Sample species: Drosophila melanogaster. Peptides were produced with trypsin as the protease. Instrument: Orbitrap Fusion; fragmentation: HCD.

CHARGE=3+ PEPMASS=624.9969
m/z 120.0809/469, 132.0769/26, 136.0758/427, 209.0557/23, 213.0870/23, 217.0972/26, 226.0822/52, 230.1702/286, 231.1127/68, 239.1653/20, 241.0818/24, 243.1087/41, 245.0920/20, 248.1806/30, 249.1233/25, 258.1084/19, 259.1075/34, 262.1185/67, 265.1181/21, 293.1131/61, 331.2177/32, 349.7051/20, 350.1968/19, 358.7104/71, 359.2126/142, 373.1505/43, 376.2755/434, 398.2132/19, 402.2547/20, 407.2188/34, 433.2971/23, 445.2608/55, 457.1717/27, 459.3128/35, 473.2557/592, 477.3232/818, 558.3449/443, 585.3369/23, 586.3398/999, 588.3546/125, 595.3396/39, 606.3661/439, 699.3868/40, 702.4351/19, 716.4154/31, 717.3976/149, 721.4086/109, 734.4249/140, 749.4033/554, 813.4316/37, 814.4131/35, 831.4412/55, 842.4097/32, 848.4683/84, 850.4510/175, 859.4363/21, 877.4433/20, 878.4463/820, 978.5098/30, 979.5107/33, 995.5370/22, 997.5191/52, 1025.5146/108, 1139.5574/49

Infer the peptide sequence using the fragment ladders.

For precursor m/z 624.9969 and charge 3+: neutral mass 1871.969 Da.

y series | from C-terminus | start H2O + H+ (19.018):
y1 376.2755: +357.2577 = K(+229.16)
y2 477.3232: +101.0477 = T
y3 606.3661: +129.0429 = E
y4 734.4249: +128.0588 = Q
y5 848.4683: +114.0434 = N
y6 995.5370: +147.0687 = F
Subtract the last y ion from the whole peptide (MH+): 877.44 = a stretch that the mass alone does not identify

From a start of one proton (1.007), the b ions read from the N-terminal end:
b1 359.2126: +358.2053 = E with the terminal +229.16
b2 473.2557: +114.0431 = N
b3 586.3398: +113.0841 = L/I
b4 749.4033: +163.0635 = Y
b5 878.4463: +129.0430 = E
b6 1025.5146: +147.0683 = F
b7 1139.5574: +114.0428 = N

This spectrum was matched to (+229.16)-ENIYEFNQETK(+229.16), which has a computed mass of 1871.967 Da. The steps do not tell L from I, so the letters chosen there are not shown by the ladders.

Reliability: almost certain
Assignments: [(120.0809, "imm F"), (136.0758, "imm Y"), (230.1702, "cleaved tag"), (239.1653, "y2^2+"), (243.1087, "int. NQ"), (258.1084, "int. QE"), (262.1185, "int. FN"), (265.1181, "int. YE-CO"), (293.1131, "int. YE"), (331.2177, "a1"), (358.7104, "y4-H2O^2+"), (359.2126, "b1"), (376.2755, "y1"), (445.2608, "a2"), (459.3128, "y2-H2O"), (473.2557, "b2"), (477.3232, "y2"), (558.3449, "a3"), (586.3398, "b3"), (588.3546, "y3-H2O"), (606.3661, "y3"), (716.4154, "y4-H2O"), (717.3976, "y4-NH3"), (721.4086, "a4"), (734.4249, "y4"), (749.4033, "b4"), (831.4412, "y5-NH3"), (848.4683, "y5"), (850.4510, "a5"), (878.4463, "b5"), (978.5098, "y6-NH3"), (979.5107, "y6-NH3 iso1"), (995.5370, "y6"), (997.5191, "a6"), (1025.5146, "b6"), (1139.5574, "b7")]